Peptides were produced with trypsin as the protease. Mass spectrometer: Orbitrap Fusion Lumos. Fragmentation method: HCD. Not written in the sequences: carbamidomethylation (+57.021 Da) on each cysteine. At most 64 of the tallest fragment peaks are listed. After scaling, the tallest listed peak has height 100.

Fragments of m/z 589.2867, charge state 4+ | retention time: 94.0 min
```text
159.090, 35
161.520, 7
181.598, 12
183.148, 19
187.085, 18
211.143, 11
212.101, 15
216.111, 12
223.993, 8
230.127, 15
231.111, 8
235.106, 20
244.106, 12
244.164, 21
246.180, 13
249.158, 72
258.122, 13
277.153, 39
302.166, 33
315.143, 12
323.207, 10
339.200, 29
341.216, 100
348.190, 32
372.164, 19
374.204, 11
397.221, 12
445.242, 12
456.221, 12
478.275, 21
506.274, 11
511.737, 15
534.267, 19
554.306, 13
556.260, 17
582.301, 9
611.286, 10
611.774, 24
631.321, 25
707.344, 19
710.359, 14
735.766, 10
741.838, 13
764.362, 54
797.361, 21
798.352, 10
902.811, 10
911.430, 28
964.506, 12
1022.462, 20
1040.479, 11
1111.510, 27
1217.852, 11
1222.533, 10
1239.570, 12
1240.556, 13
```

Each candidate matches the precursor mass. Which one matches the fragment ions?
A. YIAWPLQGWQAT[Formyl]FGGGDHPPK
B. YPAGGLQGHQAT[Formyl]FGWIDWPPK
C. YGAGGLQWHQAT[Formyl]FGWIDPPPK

The answer is A, YIAWPLQGWQAT[Formyl]FGGGDHPPK.

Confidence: 90%
Fragment ions: 341.216 y3+, 249.158 a2+, 764.362 y8+, 277.153 b2+, 159.090 immonium W, 348.190 b3+, 339.200 internal-PLQ, 911.430 y9+, 1111.510 y11+, 631.321 b5+, 611.774 y12-NH3++, 797.361 y15-NH3++, 244.164 y2+, 478.275 y4+, 1022.462 y10-H2O+, 183.148 internal-PL-CO, 372.164 internal-QGW, 534.267 b4+, 707.344 y7+, 556.260 y11++, 511.737 y10-H2O++, 230.127 internal-AW-CO, 710.359 internal-PLQGWQ, 741.838 y14++, 258.122 internal-AW, 456.221 y9++, 244.106 internal-GW, 216.111 internal-GW-CO, 1239.570 y12+, 315.143 internal-WQ, 397.221 internal-WPL, 506.274 a4+, 211.143 internal-PL, 1040.479 y10+, 1222.533 y12-NH3+, 323.207 y3-H2O+, 611.286 y12-H2O++, 582.301 internal-PLQGW